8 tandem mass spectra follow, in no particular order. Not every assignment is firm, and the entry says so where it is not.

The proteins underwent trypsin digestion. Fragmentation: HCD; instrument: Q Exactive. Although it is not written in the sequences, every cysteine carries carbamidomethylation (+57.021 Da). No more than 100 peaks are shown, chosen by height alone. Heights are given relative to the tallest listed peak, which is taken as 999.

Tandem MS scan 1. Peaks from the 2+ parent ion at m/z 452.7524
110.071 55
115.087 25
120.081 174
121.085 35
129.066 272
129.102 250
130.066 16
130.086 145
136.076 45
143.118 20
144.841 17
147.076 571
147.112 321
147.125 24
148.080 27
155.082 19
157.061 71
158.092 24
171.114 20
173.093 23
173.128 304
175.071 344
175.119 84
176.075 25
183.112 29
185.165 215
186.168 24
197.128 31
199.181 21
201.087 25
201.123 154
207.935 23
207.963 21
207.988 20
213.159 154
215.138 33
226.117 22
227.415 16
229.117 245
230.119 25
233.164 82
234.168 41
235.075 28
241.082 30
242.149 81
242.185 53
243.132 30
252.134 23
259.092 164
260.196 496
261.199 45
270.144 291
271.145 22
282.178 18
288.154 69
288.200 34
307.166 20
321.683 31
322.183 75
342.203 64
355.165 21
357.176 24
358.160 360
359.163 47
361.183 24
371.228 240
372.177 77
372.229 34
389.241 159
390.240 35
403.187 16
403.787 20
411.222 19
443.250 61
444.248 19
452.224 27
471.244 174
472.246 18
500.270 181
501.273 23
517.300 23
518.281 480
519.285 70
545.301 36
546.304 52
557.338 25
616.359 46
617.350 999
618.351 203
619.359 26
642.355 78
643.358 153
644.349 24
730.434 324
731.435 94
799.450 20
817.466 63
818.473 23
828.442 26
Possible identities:
1. SSLLDELK, probability 0.90
Precursor error: -1.2 ppm
Order not fixed by the main ion series: L4-D5
Labelled peaks: 617.35 [y5], 147.08 [a2], 260.20 [y2], 358.16 [int(LDE)], 175.07 [b2], 730.43 [y6], 147.11 [y1], 173.13 [int(SL-CO)], 270.14 [b3-H2O], 129.10 [y1-H2O], 229.12 [int(LD)], 371.23 [y3-H2O], 618.35 [y5+i], 471.24 [int(LLDE)], 389.24 [y3], 201.12 [int(SL)], 130.09 [y1-NH3], 731.44 [y6+i], 157.06 [b2-H2O], 288.15 [b3], 342.20 [int(LLD)], 817.47 [y7], 242.19 [y2-H2O], 359.16 [int(LDE)+i], 261.20 [y2+i], 390.24 [y3+i], 372.23 [y3-H2O+i], 215.14 [int(EL-CO)], 243.13 [int(EL)], 183.11 [int(SL-H2O)], 148.08 [a2+i], 619.36 [y5+2i], 176.08 [b2+i], 230.12 [int(LD)+i], 818.47 [y7+i], 271.15 [b3-H2O+i], 799.45 [y7-H2O], 472.25 [int(LLDE)+i]

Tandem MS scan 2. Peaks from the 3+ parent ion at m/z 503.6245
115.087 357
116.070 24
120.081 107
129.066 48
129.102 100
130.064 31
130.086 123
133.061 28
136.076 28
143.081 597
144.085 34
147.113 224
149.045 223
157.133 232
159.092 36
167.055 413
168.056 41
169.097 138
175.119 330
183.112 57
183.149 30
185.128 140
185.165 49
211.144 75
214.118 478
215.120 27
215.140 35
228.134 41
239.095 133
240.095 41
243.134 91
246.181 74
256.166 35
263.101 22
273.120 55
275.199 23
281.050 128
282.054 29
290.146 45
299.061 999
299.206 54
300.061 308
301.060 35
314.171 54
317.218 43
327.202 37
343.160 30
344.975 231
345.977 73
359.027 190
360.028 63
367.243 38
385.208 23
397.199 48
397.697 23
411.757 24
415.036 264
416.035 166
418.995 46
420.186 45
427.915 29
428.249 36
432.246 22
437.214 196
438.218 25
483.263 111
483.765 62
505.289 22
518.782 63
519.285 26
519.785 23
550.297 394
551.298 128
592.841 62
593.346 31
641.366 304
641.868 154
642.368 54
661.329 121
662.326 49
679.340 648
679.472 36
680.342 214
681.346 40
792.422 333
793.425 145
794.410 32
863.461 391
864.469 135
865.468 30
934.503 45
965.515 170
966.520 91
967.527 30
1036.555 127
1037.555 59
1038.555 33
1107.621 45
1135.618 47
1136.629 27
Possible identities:
1. GAVPLRPLSWDAVK, probability 0.90
Precursor error: +0.4 ppm
Order not fixed by the main ion series: G1-A2, L5-W10
Labelled peaks: 641.37 [y11^2], 147.11 [y1], 641.87 [y11^2+i], 130.09 [y1-NH3], 129.10 [y1-H2O], 246.18 [y2], 592.84 [y10^2], 642.37 [y11^2+2i], 299.21 [y3-H2O], 129.07 [b2], 317.22 [y3], 228.13 [b3], 159.09 [immonium W], 428.25 [y11^3+i], 593.35 [y10^2+i], 427.92 [y11^3], 432.25 [y4]

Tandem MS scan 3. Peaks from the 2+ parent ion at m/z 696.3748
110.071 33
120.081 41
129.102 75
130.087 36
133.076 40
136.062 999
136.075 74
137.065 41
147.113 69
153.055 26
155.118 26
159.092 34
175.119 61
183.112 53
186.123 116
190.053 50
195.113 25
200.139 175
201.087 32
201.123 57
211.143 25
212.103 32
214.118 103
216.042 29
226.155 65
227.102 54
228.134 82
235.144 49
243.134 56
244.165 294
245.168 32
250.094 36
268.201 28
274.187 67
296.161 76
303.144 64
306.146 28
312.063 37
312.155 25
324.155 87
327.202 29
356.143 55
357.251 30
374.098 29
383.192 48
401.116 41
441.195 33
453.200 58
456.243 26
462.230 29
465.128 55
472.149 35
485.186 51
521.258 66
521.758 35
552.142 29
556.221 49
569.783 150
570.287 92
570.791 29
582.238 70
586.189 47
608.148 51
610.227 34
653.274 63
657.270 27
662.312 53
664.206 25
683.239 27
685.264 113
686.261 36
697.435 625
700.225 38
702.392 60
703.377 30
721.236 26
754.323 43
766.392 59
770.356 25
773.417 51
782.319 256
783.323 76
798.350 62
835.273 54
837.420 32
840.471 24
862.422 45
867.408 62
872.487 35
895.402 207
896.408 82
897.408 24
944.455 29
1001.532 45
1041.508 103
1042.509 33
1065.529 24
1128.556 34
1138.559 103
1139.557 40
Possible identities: unidentified

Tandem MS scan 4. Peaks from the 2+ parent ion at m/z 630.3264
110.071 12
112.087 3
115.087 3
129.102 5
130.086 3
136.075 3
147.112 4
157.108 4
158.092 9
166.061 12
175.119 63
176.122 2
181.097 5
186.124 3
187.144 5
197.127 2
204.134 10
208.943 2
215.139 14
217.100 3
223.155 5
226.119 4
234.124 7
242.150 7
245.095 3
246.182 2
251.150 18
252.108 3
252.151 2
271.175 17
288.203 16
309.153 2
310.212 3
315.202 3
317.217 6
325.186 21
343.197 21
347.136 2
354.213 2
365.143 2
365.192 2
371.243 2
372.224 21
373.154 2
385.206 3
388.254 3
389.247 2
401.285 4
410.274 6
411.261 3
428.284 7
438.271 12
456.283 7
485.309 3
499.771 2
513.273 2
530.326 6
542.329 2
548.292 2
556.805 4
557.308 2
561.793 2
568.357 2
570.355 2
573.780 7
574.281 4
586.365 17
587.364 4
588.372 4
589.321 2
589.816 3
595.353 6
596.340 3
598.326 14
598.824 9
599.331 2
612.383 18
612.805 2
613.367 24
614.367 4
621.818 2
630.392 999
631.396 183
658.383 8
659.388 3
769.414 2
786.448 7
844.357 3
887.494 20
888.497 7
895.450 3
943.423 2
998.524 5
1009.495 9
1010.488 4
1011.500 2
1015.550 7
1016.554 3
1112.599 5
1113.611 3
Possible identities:
1. M[+15.9949]PQTQQEILR, probability 0.99
Precursor error: +3.4 ppm
Order not fixed by the main ion series: none
Labelled peaks: 175.12 [y1], 887.49 [y7], 271.18 [y2-NH3], 288.20 [y2], 598.33 [precursor-CH4SO^2], 158.09 [y1-NH3], 598.82 [precursor-CH4SO^2+i], 658.38 [y5], 786.45 [y6], 1015.55 [y8], 888.50 [y7+i], 530.33 [y4], 181.10 [b2-CH4SO], 998.52 [y8-NH3], 1112.60 [y9], 401.29 [y3], 556.81 [y9^2], 157.11 [y1-H2O], 112.09 [immonium R-NH3], 245.10 [b2], 1113.61 [y9+i], 1016.55 [y8+i], 659.39 [y5+i], 217.10 [a2], 557.31 [y9^2+i], 548.29 [y9-NH3^2], 176.12 [y1+i], 373.15 [b3], 309.15 [b3-CH4SO], 769.41 [y6-NH3], 599.33 [precursor-CH4SO^2+2i], 499.77 [y8-NH3^2]

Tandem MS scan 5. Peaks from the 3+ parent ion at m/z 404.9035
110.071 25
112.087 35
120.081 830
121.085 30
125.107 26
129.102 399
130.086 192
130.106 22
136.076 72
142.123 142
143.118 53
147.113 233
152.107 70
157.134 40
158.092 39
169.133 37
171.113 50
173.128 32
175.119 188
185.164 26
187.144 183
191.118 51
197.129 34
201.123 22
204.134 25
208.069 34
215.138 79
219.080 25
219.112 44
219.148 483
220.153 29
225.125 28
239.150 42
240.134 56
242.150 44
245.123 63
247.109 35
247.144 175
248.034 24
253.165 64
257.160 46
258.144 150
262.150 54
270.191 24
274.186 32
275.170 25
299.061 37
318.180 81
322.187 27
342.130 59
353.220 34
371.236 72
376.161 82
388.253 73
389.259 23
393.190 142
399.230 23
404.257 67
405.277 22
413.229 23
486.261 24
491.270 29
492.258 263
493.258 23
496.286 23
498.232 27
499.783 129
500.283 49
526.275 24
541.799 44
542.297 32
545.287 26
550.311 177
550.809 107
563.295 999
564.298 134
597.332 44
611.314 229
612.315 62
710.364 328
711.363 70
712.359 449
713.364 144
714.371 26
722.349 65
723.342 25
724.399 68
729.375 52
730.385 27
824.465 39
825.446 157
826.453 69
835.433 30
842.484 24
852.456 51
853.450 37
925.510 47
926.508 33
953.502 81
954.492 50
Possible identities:
1. LTLRPEDLQK, probability 0.95
Precursor error: +1.1 ppm
Order not fixed by the main ion series: L3-R4, P5-D7
Labelled peaks: 712.36 [y6-NH3], 129.10 [y1-H2O], 147.11 [y1], 130.09 [y1-NH3], 187.14 [a2], 550.31 [y9^2], 825.45 [b7], 258.14 [y2-NH3], 713.36 [y6-NH3+i], 499.78 [y8^2], 550.81 [y9^2+i], 215.14 [b2], 388.25 [y3], 371.24 [int(TLR)], 826.45 [b7+i], 342.13 [int(PED)], 729.38 [y6], 500.28 [y8^2+i], 257.16 [y2-H2O], 541.80 [y9-NH3^2], 112.09 [immonium R-NH3], 197.13 [b2-H2O], 542.30 [y9-NH3^2+i], 491.27 [y8-NH3^2], 730.39 [y6+i], 498.23 [int(RPED)], 714.37 [y6-NH3+2i], 275.17 [y2], 486.26 [y4-NH3], 496.29 [int(LRPE)], 389.26 [y3+i], 399.23 [precursor-NH3^3], 413.23 [b7^2], 130.11 [y1-H2O+i]

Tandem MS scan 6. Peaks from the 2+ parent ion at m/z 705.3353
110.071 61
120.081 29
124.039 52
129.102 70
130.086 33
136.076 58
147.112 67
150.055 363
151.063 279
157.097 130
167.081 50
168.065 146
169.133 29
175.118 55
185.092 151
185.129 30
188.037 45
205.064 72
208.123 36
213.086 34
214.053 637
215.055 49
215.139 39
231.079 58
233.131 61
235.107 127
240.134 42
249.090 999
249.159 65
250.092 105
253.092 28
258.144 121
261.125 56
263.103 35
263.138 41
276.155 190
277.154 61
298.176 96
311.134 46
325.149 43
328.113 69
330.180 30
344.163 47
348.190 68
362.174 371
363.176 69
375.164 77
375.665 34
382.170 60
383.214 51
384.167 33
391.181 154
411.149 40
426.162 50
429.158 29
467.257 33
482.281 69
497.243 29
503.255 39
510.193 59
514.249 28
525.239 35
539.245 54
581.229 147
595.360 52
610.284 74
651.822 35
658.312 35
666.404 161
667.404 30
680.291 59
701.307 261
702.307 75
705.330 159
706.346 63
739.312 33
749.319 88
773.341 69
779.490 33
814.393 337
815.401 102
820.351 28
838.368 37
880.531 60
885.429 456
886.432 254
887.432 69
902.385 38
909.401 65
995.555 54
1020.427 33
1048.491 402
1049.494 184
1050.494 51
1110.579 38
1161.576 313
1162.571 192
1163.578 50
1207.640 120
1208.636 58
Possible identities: unidentified

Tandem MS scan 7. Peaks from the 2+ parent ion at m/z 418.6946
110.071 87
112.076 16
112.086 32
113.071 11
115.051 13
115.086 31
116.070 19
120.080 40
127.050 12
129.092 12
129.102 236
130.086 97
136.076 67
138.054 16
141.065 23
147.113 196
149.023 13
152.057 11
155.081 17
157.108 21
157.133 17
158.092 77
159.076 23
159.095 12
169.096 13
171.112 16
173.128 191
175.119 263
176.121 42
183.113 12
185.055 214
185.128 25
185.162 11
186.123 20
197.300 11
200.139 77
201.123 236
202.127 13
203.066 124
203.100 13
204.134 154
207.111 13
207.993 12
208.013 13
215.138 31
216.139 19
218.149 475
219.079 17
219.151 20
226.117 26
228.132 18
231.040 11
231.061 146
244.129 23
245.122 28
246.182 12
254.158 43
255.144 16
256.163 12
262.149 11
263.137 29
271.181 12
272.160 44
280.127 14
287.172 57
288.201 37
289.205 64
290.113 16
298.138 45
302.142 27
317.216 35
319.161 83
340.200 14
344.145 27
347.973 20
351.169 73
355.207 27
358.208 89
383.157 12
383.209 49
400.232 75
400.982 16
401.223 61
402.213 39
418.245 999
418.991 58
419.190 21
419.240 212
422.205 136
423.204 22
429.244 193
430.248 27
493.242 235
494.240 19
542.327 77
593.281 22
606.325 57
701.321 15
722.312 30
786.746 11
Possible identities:
1. DDLAAM[+15.9949]GK, probability 0.95
Precursor error: +0.1 ppm
Order not fixed by the main ion series: none
Labelled peaks: 129.10 [y1-H2O], 493.24 [y5], 147.11 [y1], 429.24 [y5-CH4SO], 204.13 [y2], 231.06 [b2], 422.21 [y4], 203.07 [a2], 130.09 [y1-NH3], 358.21 [y4-CH4SO], 542.33 [y6-CH4SO], 351.17 [y3], 287.17 [y3-CH4SO], 606.33 [y6], 344.15 [b3], 430.25 [y5-CH4SO+i], 423.20 [y4+i], 186.12 [y2-H2O], 494.24 [y5+i], 256.16 [int(LAA)]

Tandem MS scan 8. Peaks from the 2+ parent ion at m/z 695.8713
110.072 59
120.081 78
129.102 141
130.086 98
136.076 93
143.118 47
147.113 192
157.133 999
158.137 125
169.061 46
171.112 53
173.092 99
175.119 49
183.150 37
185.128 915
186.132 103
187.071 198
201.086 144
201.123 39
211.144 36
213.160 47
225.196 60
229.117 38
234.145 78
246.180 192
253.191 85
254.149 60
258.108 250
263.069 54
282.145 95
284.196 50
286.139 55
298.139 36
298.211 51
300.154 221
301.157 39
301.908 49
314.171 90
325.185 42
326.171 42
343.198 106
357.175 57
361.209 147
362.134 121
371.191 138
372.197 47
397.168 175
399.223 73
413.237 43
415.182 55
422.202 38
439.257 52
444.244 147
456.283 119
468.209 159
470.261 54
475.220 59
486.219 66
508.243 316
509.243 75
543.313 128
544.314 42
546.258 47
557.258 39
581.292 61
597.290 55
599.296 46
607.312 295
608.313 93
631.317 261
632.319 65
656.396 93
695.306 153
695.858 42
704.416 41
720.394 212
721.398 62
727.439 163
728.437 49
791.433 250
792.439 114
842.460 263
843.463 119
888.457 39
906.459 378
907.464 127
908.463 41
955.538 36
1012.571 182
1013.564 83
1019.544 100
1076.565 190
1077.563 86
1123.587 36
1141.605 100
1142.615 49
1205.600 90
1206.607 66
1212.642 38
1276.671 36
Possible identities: unassigned